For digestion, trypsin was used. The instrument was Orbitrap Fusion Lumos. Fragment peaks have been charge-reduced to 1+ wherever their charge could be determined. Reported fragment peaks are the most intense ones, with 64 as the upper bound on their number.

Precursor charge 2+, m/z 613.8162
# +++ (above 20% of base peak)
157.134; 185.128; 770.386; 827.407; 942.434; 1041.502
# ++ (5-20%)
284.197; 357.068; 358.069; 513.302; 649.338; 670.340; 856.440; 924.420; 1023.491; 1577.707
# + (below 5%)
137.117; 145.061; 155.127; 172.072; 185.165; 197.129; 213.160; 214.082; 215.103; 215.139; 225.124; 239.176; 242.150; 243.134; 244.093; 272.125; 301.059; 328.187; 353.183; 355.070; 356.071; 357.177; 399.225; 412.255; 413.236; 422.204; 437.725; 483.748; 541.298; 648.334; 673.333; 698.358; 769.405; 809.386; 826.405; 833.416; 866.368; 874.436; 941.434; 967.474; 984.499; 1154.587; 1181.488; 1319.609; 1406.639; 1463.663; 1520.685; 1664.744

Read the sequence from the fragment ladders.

The precursor m/z of 613.8162 at charge 2+ translates to a neutral mass of 1225.618 Da.

y-ion ladder, read starting at the C-terminus, from H2O plus a proton (19.018):
y1 185.128: +166.110 = R(+10.01)
y2 284.197: +99.069 = V
y3 413.236: +129.039 = E
y4 541.298: +128.062 = Q
y5 670.340: +129.042 = E
y6 769.405: +99.065 = V
y7 856.440: +87.035 = S
y8 984.499: +128.059 = Q
Remainder from the last y ion to MH+: 242.13 = a gap that could be E + L/I, or K + N

That gives [242.13 Da]QSVEQEVR(+10); these steps do not settle the rest.

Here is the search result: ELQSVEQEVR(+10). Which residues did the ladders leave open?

242.13 = EL (calculated 242.127)
Its calculated mass is 1225.618 Da, and the precursor gives 1225.618.

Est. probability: 99%
Marked peaks:
185.13 y1
284.20 y2
413.24 y3
541.30 y4
670.34 y5
769.41 y6
856.44 y7
984.50 y8
243.13 b2
967.47 y8-NH3
483.75 y8-H2O++
225.12 b2-H2O
353.18 b3-H2O
215.14 a2